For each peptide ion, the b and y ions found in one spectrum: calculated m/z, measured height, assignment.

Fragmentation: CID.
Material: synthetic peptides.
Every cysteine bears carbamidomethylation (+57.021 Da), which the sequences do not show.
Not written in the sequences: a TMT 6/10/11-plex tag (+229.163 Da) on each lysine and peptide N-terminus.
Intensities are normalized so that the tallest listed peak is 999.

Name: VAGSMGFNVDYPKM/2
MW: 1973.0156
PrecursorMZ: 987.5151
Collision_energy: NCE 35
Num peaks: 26
329.239 60 b1
400.276 60 b2
457.297 50 b3
507.316 40 y2
544.329 90 b4
604.369 370 y3
650.334 10 y9++
675.370 80 b5
732.391 70 b6
759.370 20 y11++
767.432 999 y4
787.881 10 y12++
879.460 140 b7
882.459 160 y5
912.990 180 b13++
993.503 80 b8
1092.571 120 b9
1095.571 80 y7
1207.598 839 b10
1242.639 40 y8
1299.661 110 y9
1370.661 230 b11
1430.701 40 y10
1517.733 30 y11
1574.754 60 y12
1645.792 90 y13

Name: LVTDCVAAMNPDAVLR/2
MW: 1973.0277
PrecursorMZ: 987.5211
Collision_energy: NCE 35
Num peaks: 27
343.254 270 b1
387.271 20 y3
442.323 270 b2
458.309 669 y4
543.370 110 b3
573.336 20 y5
658.397 989 b4
670.388 250 y6
784.431 250 y7
818.428 320 b5
915.472 240 y8
917.496 410 b6
988.534 70 b7
1057.546 490 y10
1059.571 430 b8
1156.614 170 y11
1190.611 300 b9
1304.654 380 b10
1316.645 999 y12
1401.707 20 b11
1431.672 180 y13
1516.734 310 b12
1532.720 400 y14
1587.771 30 b13
1631.788 260 y15
1686.839 30 b14
1799.923 50 b15

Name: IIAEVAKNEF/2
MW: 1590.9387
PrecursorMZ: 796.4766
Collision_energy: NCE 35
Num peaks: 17
343.254 360 b1
456.338 280 b2
527.375 150 b3
592.394 420 b7++
625.353 10 y9++
649.416 270 b8++
656.418 410 b4
713.937 999 b9++
755.486 300 b5
766.430 280 y4
826.524 170 b6
837.467 390 y5
936.535 320 y6
1065.578 220 y7
1136.615 470 y8
1183.781 20 b7
1249.699 539 y9